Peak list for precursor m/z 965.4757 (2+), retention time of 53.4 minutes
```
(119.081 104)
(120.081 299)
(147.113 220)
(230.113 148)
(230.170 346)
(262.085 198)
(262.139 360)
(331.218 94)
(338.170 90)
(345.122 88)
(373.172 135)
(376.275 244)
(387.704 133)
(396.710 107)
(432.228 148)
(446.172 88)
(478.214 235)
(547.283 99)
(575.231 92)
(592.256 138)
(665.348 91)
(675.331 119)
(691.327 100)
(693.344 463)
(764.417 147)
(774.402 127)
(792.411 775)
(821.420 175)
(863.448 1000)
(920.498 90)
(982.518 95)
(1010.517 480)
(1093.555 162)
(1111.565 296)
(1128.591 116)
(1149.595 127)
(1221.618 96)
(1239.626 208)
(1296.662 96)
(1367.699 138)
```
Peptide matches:
#1 TC(cam)TTVAFTQVNSEDK(tmt) - 99%
Modified residues: carbamidomethylation on C2 and a TMT 6/10/11-plex tag on K15
Elemental formula: C78[13C]4H133N20[15N]O30S
Theoretical neutral mass: 1928.9352 Da
Precursor error: +0.8 ppm
Intensity explained: 22%
Bonds covered: 6 of 14
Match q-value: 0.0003
Source protein: Large ribosomal subunit protein eL8 (RPL7A, P62424)
Location: 198-212
Protein's organism: Homo sapiens
Measured neutral mass: 1928.937 Da
Order not shown by the fragments: T1-C2, T3-V5, T8-V10, N11-D14
Peak labels:
imm F	120.081
cleaved tag	230.170
b2	262.085
b3-H2O	345.122
y1	376.275
b4-H2O	446.172
y5	821.420
y8	1149.595
y9	1296.662
y10	1367.699

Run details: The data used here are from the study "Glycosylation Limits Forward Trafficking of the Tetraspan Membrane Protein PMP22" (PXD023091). This sample is of Homo sapiens origin. Protein cleavage by trypsin. The technique used to fragment the peptides was HCD.